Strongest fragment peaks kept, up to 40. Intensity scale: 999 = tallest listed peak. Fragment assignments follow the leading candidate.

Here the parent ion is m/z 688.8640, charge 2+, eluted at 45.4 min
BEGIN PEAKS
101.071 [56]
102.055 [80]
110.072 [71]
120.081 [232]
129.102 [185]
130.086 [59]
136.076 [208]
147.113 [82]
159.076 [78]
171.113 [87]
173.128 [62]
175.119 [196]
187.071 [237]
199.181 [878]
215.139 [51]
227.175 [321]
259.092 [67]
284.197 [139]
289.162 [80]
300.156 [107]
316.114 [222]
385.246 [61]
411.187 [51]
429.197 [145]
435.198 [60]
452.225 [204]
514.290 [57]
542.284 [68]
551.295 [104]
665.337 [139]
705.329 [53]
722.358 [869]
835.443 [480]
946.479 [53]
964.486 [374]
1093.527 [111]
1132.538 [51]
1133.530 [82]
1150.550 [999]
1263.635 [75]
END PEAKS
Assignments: 1150.550 (y10), 199.181 (a2), 722.358 (y6), 835.443 (y7), 964.486 (y8), 227.175 (b2), 187.071 (int. GE), 316.114 (int. GEE), 136.076 (imm(Y)), 452.225 (y3), 175.119 (y1), 429.197 (int. LGEE), 284.197 (b3), 665.337 (y5), 1093.527 (y9), 300.156 (int. LGE), 551.295 (y4), 171.113 (int. LG), 1133.530 (y10-NH3), 289.162 (y2), 102.055 (imm(E)), 159.076 (int. GE-CO), 1263.635 (y11), 542.284 (b5), 259.092 (int. EE), 435.198 (y3-NH3), 514.290 (a5), 705.329 (y6-NH3), 946.479 (y8-H2O), 1132.538 (y10-H2O)
Proposed sequence: LLGEEIGNVYNR 0.99
Modifications: none
Elemental formula: C60H97N17O20
Calculated monoisotopic mass: 1375.7096 Da
Precursor mass error: +2.8 ppm
Intensity explained: 88%
Bonds covered: 11 of 11
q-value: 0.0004
Protein: Unextended protein (uex, A0A0B7P9G0)
Residues: 330-341
Protein's organism: Drosophila melanogaster
Order taken from the database: none

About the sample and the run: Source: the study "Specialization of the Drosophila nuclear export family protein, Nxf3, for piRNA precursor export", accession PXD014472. Species: Drosophila melanogaster. Proteins were digested with trypsin. Fragmentation: HCD; instrument: Q Exactive HF.